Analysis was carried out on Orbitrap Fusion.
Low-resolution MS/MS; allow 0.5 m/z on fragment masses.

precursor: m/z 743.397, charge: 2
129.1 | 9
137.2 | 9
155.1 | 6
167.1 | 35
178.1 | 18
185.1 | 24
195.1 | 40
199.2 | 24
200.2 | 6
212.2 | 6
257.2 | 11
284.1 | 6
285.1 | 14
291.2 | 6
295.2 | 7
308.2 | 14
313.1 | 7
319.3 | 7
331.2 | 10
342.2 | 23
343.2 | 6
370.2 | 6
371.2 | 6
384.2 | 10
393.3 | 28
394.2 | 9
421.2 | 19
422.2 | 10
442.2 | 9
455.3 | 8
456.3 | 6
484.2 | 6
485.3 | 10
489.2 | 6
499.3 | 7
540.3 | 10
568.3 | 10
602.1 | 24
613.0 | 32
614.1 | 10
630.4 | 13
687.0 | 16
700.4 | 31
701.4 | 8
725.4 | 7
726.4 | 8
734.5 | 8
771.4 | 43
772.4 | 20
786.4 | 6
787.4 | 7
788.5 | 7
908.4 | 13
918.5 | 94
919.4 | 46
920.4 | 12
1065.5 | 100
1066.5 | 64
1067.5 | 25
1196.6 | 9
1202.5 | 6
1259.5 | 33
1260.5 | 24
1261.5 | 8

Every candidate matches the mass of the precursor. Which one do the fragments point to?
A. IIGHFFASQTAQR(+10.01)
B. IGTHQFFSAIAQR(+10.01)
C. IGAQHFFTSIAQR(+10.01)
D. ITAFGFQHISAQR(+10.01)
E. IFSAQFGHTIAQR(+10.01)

A, peptide IIGHFFASQTAQR(+10.01). Matched b and y fragment ions: 19 for A, 6 for B, 6 for C, 5 for D and 6 for E.

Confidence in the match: near certain
Assigned peaks: 185.1 is y1, 313.1 is y2, 384.2 is y3, 485.3 is y4, 700.4 is y6, 771.4 is y7, 918.5 is y8, 1065.5 is y9, 1202.5 is y10, 602.1 is y10^2, 1259.5 is y11, 630.4 is y11^2, 687.0 is y12^2, 284.1 is b3, 421.2 is b4, 568.3 is b5, 786.4 is b7, 167.1 is y1-18, 295.2 is y2-18, 199.2 is a2, 393.3 is a4, 540.3 is a5, 734.5 is p-18^2, 701.4 is y6 13C, 772.4 is y7 13C, 919.4 is y8 13C, 1066.5 is y9 13C, 1260.5 is y11 13C